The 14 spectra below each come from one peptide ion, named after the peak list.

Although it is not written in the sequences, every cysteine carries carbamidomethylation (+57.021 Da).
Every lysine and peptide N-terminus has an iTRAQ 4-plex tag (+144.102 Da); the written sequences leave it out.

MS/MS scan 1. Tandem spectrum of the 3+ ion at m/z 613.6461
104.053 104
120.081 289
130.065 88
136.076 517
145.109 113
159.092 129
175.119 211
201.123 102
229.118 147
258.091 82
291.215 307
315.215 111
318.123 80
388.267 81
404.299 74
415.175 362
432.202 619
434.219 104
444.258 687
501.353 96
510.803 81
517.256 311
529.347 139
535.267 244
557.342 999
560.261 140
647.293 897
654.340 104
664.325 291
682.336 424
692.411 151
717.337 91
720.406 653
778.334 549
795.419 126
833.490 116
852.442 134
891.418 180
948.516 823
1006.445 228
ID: GLELYLDLMSQPCR, 99%
Calculated mass: 1837.9188 Da
Matched intensity: 73%
Protein match: Glutathione S-transferase theta-3 (Gstt3, Q99L20)
Position in protein: 2-15
Taxon: Mus musculus
Peak identities: 175.119 -> y1, 432.202 -> y3, 560.261 -> y4, 647.293 -> y5, 778.334 -> y6, 891.418 -> y7, 1006.445 -> y8, 315.215 -> b2, 444.258 -> b3, 557.342 -> b4, 720.406 -> b5, 833.490 -> b6, 948.516 -> b7, 318.123 -> y2-NH3, 415.175 -> y3-NH3, 529.347 -> a4, 692.411 -> a5, 201.123 -> internal-LD-CO, 229.118 -> internal-LD, 258.091 -> internal-PC, 104.053 -> imm. M, 136.076 -> imm. Y, 145.109 -> cleaved tag

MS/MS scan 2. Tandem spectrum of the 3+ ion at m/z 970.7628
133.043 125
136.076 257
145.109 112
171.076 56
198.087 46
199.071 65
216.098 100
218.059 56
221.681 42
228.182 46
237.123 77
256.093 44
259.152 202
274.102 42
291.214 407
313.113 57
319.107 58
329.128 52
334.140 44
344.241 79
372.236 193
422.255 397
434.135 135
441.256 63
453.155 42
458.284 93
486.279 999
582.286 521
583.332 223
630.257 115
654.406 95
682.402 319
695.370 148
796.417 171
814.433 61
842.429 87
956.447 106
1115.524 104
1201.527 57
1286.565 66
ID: NLNPVCGTDMNTYSNECTLCMK, 99%
Calculated mass: 2909.2730 Da
Matched intensity: 90%
Protein match: Serine protease inhibitor Kazal-type 2 (Spink2, Q8BMY7)
Position in protein: 49-70
Taxon: Mus musculus
Peak identities: 291.214 -> y1, 422.255 -> y2, 582.286 -> y3, 695.370 -> y4, 796.417 -> y5, 956.447 -> y6, 1286.565 -> y9, 259.152 -> b1, 372.236 -> b2, 486.279 -> b3, 583.332 -> b4, 682.402 -> b5, 842.429 -> b6, 1115.524 -> b9, 344.241 -> a2, 458.284 -> a3, 654.406 -> a5, 814.433 -> a6, 198.087 -> internal-NT-H2O, 216.098 -> internal-NT, 218.059 -> internal-CG, 256.093 -> internal-GTD-H2O, 274.102 -> internal-GTD, 319.107 -> internal-CGT, 434.135 -> internal-CGTD, 630.257 -> internal-PVCGTD, 133.043 -> imm. C(cam), 136.076 -> imm. Y, 145.109 -> cleaved tag

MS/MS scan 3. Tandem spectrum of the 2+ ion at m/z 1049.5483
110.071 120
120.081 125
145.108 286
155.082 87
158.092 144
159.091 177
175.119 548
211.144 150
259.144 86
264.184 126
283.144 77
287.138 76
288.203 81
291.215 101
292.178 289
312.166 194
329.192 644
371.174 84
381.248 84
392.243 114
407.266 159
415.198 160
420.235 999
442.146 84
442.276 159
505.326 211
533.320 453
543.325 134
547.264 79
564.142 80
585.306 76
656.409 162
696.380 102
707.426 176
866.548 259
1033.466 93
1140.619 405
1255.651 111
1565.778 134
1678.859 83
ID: FQIYFDNCPLLTIPGR, 99%
Calculated mass: 2097.0839 Da
Matched intensity: 78%
Protein match: ATP-dependent RNA helicase DHX15 (Dhx15, O35286)
Position in protein: 300-315
Taxon: Mus musculus
Peak identities: 175.119 -> y1, 329.192 -> y3, 442.276 -> y4, 543.325 -> y5, 656.409 -> y6, 866.548 -> y8, 1140.619 -> y10, 1255.651 -> y11, 1565.778 -> y13, 1678.859 -> y14, 292.178 -> b1, 420.235 -> b2, 533.320 -> b3, 696.380 -> b4, 158.092 -> y1-NH3, 312.166 -> y3-NH3, 264.184 -> a1, 392.243 -> a2, 505.326 -> a3, 155.082 -> internal-PG, 211.144 -> internal-PL, 371.174 -> internal-CPL, 120.081 -> imm. F, 145.108 -> cleaved tag

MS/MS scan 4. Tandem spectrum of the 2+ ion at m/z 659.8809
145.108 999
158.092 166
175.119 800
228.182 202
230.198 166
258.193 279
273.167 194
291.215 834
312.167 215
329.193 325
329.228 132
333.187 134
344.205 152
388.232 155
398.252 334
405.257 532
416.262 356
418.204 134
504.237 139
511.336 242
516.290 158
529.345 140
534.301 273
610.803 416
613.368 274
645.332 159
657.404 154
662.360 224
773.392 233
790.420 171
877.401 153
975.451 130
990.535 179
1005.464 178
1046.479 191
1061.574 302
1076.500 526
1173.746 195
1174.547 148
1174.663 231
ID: LASLQQENK, 99%
Calculated mass: 1317.7496 Da
Matched intensity: 55%
Protein match: Coiled-coil domain-containing protein 6 (Ccdc6, D3YZP9)
Position in protein: 56-64
Taxon: Mus musculus
Peak identities: 291.215 -> y1, 405.257 -> y2, 534.301 -> y3, 662.360 -> y4, 790.420 -> y5, 990.535 -> y7, 1061.574 -> y8, 258.193 -> b1, 329.228 -> b2, 416.262 -> b3, 529.345 -> b4, 657.404 -> b5, 388.232 -> y2-NH3, 516.290 -> y3-H2O, 645.332 -> y4-NH3, 773.392 -> y5-NH3, 398.252 -> b3-H2O, 511.336 -> b4-H2O, 230.198 -> a1, 145.108 -> cleaved tag

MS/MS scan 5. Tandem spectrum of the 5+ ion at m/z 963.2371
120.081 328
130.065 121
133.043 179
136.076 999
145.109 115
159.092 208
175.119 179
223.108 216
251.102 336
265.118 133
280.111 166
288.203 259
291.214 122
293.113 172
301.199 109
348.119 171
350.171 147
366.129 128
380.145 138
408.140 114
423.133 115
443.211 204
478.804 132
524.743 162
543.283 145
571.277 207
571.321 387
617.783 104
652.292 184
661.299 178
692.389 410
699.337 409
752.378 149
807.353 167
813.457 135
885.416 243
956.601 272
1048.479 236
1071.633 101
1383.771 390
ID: TMGHQWYWSYEYTDYEDLCFDSYMIPTNDLKPGELR, 90%
Calculated mass: 4811.1538 Da
Matched intensity: 92%
Peak identities: 175.119 -> y1, 288.203 -> y2, 571.321 -> y5, 956.601 -> y7, 478.804 -> y7^2, 1071.633 -> y8, 1383.771 -> y11, 692.389 -> y11^2, 571.277 -> b4, 699.337 -> b5, 350.171 -> b5^2, 885.416 -> b6, 443.211 -> b6^2, 1048.479 -> b7, 524.743 -> b7^2, 617.783 -> b8^2, 661.299 -> b9^2, 807.353 -> b11^2, 652.292 -> b9-H2O^2, 543.283 -> a4, 223.108 -> internal-SY-CO, 251.102 -> internal-SY, 265.118 -> internal-YT, 293.113 -> internal-YE, 348.119 -> internal-DSY-H2O, 366.129 -> internal-DSY, 380.145 -> internal-SYE, 408.140 -> internal-DYE, 423.133 -> internal-CFD, 813.457 -> internal-PTNDLK, 120.081 -> imm. F, 133.043 -> imm. C(cam), 136.076 -> imm. Y, 159.092 -> imm. W, 145.109 -> cleaved tag

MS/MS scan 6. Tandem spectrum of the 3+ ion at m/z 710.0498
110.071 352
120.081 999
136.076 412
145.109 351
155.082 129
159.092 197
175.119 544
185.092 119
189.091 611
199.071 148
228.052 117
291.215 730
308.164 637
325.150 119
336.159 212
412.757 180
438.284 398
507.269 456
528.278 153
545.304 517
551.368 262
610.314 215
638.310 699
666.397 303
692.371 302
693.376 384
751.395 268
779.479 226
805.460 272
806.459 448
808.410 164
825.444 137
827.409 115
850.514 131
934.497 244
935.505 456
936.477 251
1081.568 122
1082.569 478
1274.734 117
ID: FTNMLGQPGSTALDLFK, 99%
Calculated mass: 2127.1278 Da
Matched intensity: 42%
Protein match: Pre-mRNA-processing factor 40 homolog A (Prpf40a, Q9R1C7)
Position in protein: 642-658
Taxon: Mus musculus
Peak identities: 291.215 -> y1, 438.284 -> y2, 551.368 -> y3, 666.397 -> y4, 779.479 -> y5, 850.514 -> y6, 507.269 -> b3, 638.310 -> b4, 751.395 -> b5, 808.410 -> b6, 936.477 -> b7, 610.314 -> a4, 120.081 -> imm. F, 145.109 -> cleaved tag

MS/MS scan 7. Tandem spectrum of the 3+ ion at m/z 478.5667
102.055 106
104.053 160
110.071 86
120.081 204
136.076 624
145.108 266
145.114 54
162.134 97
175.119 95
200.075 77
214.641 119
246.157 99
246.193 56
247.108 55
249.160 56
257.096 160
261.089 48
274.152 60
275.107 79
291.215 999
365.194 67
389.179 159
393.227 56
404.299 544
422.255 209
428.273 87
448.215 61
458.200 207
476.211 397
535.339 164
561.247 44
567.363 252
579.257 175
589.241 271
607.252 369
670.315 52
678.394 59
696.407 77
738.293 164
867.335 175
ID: EDSMMEYLK, 99%
Calculated mass: 1432.6822 Da
Matched intensity: 74%
Protein match: Radixin (Rdx, P26043)
Position in protein: 185-193
Taxon: Mus musculus
Peak identities: 291.215 -> y1, 404.299 -> y2, 567.363 -> y3, 696.407 -> y4, 274.152 -> b1, 389.179 -> b2, 476.211 -> b3, 607.252 -> b4, 738.293 -> b5, 867.335 -> b6, 678.394 -> y4-H2O, 458.200 -> b3-H2O, 589.241 -> b4-H2O, 246.157 -> a1, 448.215 -> a3, 579.257 -> a4, 261.089 -> internal-ME, 102.055 -> imm. E, 104.053 -> imm. M, 136.076 -> imm. Y, 145.108 -> cleaved tag

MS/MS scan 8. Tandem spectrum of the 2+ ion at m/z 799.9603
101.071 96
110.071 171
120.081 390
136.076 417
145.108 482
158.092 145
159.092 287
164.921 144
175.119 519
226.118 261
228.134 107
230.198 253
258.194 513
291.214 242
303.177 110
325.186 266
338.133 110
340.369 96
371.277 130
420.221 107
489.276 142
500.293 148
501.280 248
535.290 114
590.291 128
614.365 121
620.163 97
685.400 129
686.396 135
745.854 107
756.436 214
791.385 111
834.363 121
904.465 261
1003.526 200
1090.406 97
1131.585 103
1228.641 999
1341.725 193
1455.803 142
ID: LLPQVLNAWSTGR, 99%
Calculated mass: 1597.9062 Da
Matched intensity: 58%
Protein match: Proline-, glutamic acid- and leucine-rich protein 1 (Pelp1, Q9DBD5)
Position in protein: 402-414
Taxon: Mus musculus
Peak identities: 175.119 -> y1, 420.221 -> y4, 791.385 -> y7, 904.465 -> y8, 1003.526 -> y9, 1131.585 -> y10, 1228.641 -> y11, 1341.725 -> y12, 258.194 -> b1, 371.277 -> b2, 158.092 -> y1-NH3, 230.198 -> a1, 226.118 -> internal-PQ, 228.134 -> internal-QV, 325.186 -> internal-PQV, 101.071 -> imm. Q, 159.092 -> imm. W, 145.108 -> cleaved tag

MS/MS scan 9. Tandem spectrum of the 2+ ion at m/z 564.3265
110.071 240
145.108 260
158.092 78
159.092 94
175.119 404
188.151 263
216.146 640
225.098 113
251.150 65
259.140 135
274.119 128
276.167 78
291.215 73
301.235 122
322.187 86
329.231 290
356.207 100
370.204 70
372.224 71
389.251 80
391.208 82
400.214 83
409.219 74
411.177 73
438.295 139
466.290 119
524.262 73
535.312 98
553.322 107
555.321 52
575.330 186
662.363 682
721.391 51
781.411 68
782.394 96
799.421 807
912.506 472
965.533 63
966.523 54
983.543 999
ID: AIHSWLTR, 99%
Calculated mass: 1126.6369 Da
Matched intensity: 81%
Protein match: Proteasome subunit beta type-4 (Psmb4, P99026)
Position in protein: 132-139
Taxon: Mus musculus
Peak identities: 175.119 -> y1, 276.167 -> y2, 389.251 -> y3, 575.330 -> y4, 662.363 -> y5, 799.421 -> y6, 400.214 -> y6^2, 912.506 -> y7, 216.146 -> b1, 329.231 -> b2, 466.290 -> b3, 553.322 -> b4, 370.204 -> b5^2, 158.092 -> y1-NH3, 259.140 -> y2-NH3, 372.224 -> y3-NH3, 781.411 -> y6-H2O, 782.394 -> y6-NH3, 391.208 -> y6-H2O^2, 535.312 -> b4-H2O, 721.391 -> b5-H2O, 188.151 -> a1, 301.235 -> a2, 438.295 -> a3, 555.321 -> prec-H2O^2, 225.098 -> internal-HS, 251.150 -> internal-IH, 274.119 -> internal-SW, 411.177 -> internal-HSW, 524.262 -> internal-IHSW, 110.071 -> imm. H, 159.092 -> imm. W, 145.108 -> cleaved tag

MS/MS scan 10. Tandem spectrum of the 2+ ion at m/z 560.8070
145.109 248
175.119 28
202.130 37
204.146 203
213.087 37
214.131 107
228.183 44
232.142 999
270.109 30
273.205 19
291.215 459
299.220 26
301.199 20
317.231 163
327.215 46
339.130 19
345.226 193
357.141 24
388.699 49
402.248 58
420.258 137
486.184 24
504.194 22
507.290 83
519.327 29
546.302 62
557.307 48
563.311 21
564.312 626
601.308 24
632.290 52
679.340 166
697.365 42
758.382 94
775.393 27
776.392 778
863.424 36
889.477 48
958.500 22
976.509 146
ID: SIPDGSEK, 99%
Calculated mass: 1119.6015 Da
Matched intensity: 87%
Protein match: Hexokinase-1 (Hk1, P17710)
Position in protein: 126-133
Taxon: Mus musculus
Peak identities: 291.215 -> y1, 420.258 -> y2, 507.290 -> y3, 564.312 -> y4, 679.340 -> y5, 776.392 -> y6, 388.699 -> y6^2, 889.477 -> y7, 232.142 -> b1, 345.226 -> b2, 557.307 -> b4, 273.205 -> y1-H2O, 402.248 -> y2-H2O, 546.302 -> y4-H2O, 758.382 -> y6-H2O, 327.215 -> b2-H2O, 204.146 -> a1, 317.231 -> a2, 213.087 -> internal-PD, 270.109 -> internal-PDG, 357.141 -> internal-PDGS, 486.184 -> internal-PDGSE, 145.109 -> cleaved tag

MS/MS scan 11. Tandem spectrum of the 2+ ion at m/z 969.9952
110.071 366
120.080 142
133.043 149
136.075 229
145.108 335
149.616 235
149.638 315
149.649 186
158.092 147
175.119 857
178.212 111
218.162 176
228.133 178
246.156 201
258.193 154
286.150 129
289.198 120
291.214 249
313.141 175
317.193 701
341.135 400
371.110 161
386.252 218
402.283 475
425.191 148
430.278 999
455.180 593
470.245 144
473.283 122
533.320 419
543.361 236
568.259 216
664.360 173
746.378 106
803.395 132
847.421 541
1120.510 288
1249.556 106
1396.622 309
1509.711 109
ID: TALIFEGTDTHWTFR, 99%
Calculated mass: 1937.9757 Da
Matched intensity: 59%
Protein match: Long-chain fatty acid transport protein 4 (Slc27a4, Q91VE0)
Position in protein: 91-105
Taxon: Mus musculus
Peak identities: 175.119 -> y1, 746.378 -> y5, 847.421 -> y6, 1120.510 -> y9, 1249.556 -> y10, 1396.622 -> y11, 1509.711 -> y12, 246.156 -> b1, 317.193 -> b2, 430.278 -> b3, 543.361 -> b4, 158.092 -> y1-NH3, 803.395 -> y13-NH3^2, 218.162 -> a1, 289.198 -> a2, 402.283 -> a3, 425.191 -> internal-THW, 110.071 -> imm. H, 120.080 -> imm. F, 145.108 -> cleaved tag

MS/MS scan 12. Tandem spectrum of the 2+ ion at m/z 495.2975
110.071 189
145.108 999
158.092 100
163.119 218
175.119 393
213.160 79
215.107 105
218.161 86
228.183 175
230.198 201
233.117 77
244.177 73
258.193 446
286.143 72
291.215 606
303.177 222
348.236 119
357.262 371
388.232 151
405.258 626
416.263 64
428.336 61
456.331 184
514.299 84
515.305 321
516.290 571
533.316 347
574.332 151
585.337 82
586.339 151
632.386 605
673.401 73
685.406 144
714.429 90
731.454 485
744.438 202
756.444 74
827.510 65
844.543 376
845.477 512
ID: TAVSAQLR, 90%
Calculated mass: 988.5787 Da
Matched intensity: 21%
Protein match: UDP-glucose:glycoprotein glucosyltransferase 1 (Uggt1, Q6P5E4)
Position in protein: 363-370
Taxon: Mus musculus
Peak identities: 175.119 -> y1, 673.401 -> y6, 744.438 -> y7, 416.263 -> b3, 574.332 -> b5, 158.092 -> y1-NH3, 218.161 -> a1, 145.108 -> cleaved tag

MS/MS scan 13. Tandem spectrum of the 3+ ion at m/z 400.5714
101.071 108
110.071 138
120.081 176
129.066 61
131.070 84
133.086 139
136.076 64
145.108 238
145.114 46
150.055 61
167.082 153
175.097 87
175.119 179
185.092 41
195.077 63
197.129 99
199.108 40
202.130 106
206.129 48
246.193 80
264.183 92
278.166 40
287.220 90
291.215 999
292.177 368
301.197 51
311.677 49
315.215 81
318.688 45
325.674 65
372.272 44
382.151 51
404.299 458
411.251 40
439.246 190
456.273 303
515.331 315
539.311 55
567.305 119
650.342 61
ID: FFQTQIK, 98%
Calculated mass: 1198.6954 Da
Matched intensity: 58%
Protein match: Long-chain-fatty-acid--CoA ligase 5 (Acsl5, Q8JZR0)
Position in protein: 669-675
Taxon: Mus musculus
Peak identities: 291.215 -> y1, 404.299 -> y2, 292.177 -> b1, 439.246 -> b2, 567.305 -> b3, 515.331 -> y3-NH3, 650.342 -> b4-H2O, 264.183 -> a1, 411.251 -> a2, 539.311 -> a3, 101.071 -> imm. Q, 120.081 -> imm. F, 145.108 -> cleaved tag

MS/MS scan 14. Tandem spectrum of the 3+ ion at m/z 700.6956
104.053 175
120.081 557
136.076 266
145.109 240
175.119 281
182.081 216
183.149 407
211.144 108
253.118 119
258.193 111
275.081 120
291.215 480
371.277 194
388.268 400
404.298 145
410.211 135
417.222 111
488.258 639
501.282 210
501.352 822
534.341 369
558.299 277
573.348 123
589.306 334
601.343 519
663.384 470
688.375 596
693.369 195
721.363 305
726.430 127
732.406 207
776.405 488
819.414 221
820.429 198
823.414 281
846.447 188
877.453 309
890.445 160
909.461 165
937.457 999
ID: QSTQVMAASMSAFDPLK, 99%
Calculated mass: 2099.0635 Da
Matched intensity: 30%
Protein match: TFG protein (Tfg, Q9Z1A1)
Position in protein: 157-173
Taxon: Mus musculus
Peak identities: 291.215 -> y1, 404.298 -> y2, 501.352 -> y3, 589.306 -> b4, 688.375 -> b5, 819.414 -> b6, 890.445 -> b7, 104.053 -> imm. M, 120.081 -> imm. F, 145.109 -> cleaved tag

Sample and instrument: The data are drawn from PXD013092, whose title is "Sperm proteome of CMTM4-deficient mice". The biological material was derived from Mus musculus. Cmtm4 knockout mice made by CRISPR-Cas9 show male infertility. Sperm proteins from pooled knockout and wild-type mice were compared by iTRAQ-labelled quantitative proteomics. The digest was prepared with trypsin. Analysis was carried out on Q Exactive.